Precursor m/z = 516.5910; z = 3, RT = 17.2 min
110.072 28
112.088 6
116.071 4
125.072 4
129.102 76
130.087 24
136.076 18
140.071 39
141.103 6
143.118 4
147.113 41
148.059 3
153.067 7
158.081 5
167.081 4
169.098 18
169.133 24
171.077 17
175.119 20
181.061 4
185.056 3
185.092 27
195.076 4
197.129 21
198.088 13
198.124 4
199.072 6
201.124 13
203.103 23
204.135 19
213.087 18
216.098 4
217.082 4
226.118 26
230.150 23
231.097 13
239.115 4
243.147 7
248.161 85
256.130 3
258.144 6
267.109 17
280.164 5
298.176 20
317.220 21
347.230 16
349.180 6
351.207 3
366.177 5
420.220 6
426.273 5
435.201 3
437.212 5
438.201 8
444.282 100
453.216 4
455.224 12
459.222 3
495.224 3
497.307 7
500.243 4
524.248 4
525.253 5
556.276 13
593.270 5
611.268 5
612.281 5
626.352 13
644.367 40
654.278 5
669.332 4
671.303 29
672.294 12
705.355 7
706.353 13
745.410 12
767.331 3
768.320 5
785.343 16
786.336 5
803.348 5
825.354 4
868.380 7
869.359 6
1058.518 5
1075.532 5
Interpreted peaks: y4 at 444.282, y2 at 248.161, y1-H2O at 129.102, y1 at 147.113, y6 at 644.367, b6-H2O at 671.303, internal-PV-CO at 169.133, y1-NH3 at 130.087, y2-H2O at 230.150, a2 at 203.103, internal-PV at 197.129, internal-PVT at 298.176, b2-H2O at 213.087, internal-AP at 169.098, b7-H2O at 785.343, y3 at 347.230, internal-TN-H2O at 198.088, internal-VT at 201.124, y6-H2O at 626.352, b5-H2O at 556.276, b2 at 231.097, b4-H2O at 455.224, y7 at 745.410, y5-H2O at 497.307, internal-NK at 243.147, internal-AP-CO at 141.103, internal-TD-H2O at 199.072, internal-PVT-H2O at 280.164, b7 at 803.348, b7-NH3 at 786.336, y10 at 1075.532, y4-H2O at 426.273, internal-TD at 217.082, internal-TN at 216.098, y2-NH3++ at 116.071, internal-NKTD at 459.222
Interpretation: ETNKTDNTEAPVTK
How sure: confident, 99%
Next best: none found
Share of listed intensity explained: 63%
Cleavages seen: 8 of 13
Organism: Homo sapiens
Residues whose order the peaks leave open: E1-T2, N3-K4, T5-N7, E9-A10

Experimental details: Material from Homo sapiens was analysed. Sample details: material: cell line; strain: OVCAR3. enzyme=trypsin. For these spectra the fragmentation method was HCD.